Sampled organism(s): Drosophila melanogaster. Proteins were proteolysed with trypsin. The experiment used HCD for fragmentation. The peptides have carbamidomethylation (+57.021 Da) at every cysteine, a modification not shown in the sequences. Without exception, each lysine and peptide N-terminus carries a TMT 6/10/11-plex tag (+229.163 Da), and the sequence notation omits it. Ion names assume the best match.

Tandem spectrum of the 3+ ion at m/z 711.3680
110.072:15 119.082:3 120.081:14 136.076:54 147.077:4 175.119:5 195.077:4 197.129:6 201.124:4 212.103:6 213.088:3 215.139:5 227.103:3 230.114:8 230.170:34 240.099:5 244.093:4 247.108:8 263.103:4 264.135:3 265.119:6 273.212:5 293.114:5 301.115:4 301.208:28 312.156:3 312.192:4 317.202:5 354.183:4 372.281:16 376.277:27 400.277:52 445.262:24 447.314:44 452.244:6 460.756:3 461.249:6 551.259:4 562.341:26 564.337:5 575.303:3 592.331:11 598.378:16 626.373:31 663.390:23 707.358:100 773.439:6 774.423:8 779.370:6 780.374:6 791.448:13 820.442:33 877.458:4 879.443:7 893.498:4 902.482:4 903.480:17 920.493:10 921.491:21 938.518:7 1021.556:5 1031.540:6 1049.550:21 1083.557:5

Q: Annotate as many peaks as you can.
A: F immonium = 120.08, Y immonium = 136.08, int LT-H2O = 197.13, int TQ-H2O = 212.10, int LT = 215.14, int TQ = 230.11, intact tag = 230.17, int FD = 263.10, int YE-CO = 265.12, int YE = 293.11, b1 = 317.20, y1 = 376.28, b2 = 445.26, y2 = 447.31, y3 = 562.34, a3 = 564.34, b3-NH3 = 575.30, b3 = 592.33, y4 = 663.39, b4 = 707.36, y5-H2O = 773.44, y5-NH3 = 774.42, y5 = 791.45, b5 = 820.44, a6 = 893.50, y6-H2O = 902.48, b6-H2O = 903.48, y6 = 920.49, b6 = 921.49, a7 = 1021.56, b7-H2O = 1031.54, b7 = 1049.55, y7 = 1083.56

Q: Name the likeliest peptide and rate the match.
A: SQFDLTQYEQTDAK
ID confidence: 0.99

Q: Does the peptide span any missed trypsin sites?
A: There are none.

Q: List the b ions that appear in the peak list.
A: b1, b2, b3, b4, b5, b6 and b7.

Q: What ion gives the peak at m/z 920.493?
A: m/z: 920.493 | Ion: y6 | Description: the last 6 residues (EQTDAK), charge 1+